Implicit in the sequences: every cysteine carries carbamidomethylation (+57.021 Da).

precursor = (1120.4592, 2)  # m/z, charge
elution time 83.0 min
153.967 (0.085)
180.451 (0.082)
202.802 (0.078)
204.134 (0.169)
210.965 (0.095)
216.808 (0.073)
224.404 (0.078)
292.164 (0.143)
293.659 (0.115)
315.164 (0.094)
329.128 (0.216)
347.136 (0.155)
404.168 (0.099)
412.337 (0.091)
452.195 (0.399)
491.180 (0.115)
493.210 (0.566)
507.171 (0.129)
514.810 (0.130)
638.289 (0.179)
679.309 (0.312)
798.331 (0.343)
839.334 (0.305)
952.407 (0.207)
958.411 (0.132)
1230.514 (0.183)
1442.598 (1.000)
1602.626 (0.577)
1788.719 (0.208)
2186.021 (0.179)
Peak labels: y2 (204.134), y4 (493.210), y6 (679.309), y7 (839.334), y8 (952.407), y10 (1230.514), y12 (1442.598), y13 (1602.626), y15 (1788.719), b2 (292.164), b3 (452.195), b5 (638.289), b6 (798.331), y3-H2O (315.164), int CSV-H2O (329.128), int CSV (347.136), int PDYD (491.180), int CSVC (507.171)
Rank 1: YKCSVCPDYDLCSVCEGK
Confidence: very high, 99%
Other contenders: -
Modified residues: only the fixed ones; Formula: C92H142N24O33S4; Theoretical neutral mass: 2238.9054 Da; Cleavages seen: 10 of 17; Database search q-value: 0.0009; Species: Homo sapiens; Order taken from the database: Y1-K2, S4-V5, P7-D8, Y9-D10, S13-V14, C15-E16, G17-K18

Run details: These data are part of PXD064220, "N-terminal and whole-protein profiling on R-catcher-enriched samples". Organism(s): Homo sapiens. Sample conditions: material: cell line lysate, R-catcher-enriched proteins; treatment: R-catcher pull-down (N-terminal arginylation binder); extract: whole-protein tryptic digest, high-pH RPLC fractionated; fraction: high-pH fraction 10. Peptides were generated by digestion with trypsin. The fragmentation method was HCD, and the measurements were made on Q Exactive.